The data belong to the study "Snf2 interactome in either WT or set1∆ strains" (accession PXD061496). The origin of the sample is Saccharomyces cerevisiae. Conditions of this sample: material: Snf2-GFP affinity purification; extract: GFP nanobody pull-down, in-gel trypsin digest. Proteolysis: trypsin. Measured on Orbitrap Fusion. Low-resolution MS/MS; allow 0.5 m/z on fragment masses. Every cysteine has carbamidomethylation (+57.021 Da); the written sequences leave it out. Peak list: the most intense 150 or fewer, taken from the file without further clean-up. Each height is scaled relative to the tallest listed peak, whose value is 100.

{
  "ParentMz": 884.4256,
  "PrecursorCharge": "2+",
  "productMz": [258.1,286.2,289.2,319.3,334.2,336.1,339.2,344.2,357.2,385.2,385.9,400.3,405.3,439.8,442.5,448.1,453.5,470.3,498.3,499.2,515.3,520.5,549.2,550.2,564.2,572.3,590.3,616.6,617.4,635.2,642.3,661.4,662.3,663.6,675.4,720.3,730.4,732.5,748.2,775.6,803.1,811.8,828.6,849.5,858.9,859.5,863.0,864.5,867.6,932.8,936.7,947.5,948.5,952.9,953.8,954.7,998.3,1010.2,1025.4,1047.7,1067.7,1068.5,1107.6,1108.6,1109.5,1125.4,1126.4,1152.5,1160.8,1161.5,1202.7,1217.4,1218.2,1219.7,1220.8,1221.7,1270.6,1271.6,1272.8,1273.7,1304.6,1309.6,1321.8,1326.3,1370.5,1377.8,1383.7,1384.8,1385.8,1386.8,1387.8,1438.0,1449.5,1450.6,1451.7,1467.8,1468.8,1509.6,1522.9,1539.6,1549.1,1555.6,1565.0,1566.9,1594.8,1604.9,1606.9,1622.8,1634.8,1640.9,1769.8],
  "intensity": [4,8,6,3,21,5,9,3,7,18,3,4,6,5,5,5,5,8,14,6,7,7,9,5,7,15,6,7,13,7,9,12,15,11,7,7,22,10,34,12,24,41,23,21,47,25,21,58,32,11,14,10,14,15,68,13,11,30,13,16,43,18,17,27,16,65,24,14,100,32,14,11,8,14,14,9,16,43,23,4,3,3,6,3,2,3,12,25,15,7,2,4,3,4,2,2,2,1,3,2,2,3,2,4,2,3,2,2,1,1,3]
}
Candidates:
  N(deam)GLVLYCGDIITEDGK (85%)
Chemical formula: C76H122N18O28S
Calculated monoisotopic mass: 1766.8397 Da
Precursor mass error: -1.7 ppm
Cleavages seen: 10 of 15
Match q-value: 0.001
Protein match: Eukaryotic peptide chain release factor subunit 1 (SUP45, P12385)
Residues: 88-103
Taxon: Saccharomyces cerevisiae
Neutral mass: 1766.837 Da
Fragment annotation: a3 258.1, b3 286.2, y3 319.3, a4 357.2, b4 385.2, y4 448.1, a5 470.3, b5 498.3, b5 13C 499.2, y5 549.2, b6 661.4, y6 662.3, y7 775.6, y9 947.5, y10 1107.6, b11-NH3 1202.7, b11 1219.7, y11 1270.6, y12 1383.7, b13 1449.5, b15-NH3 1604.9, y15-H2O 1634.8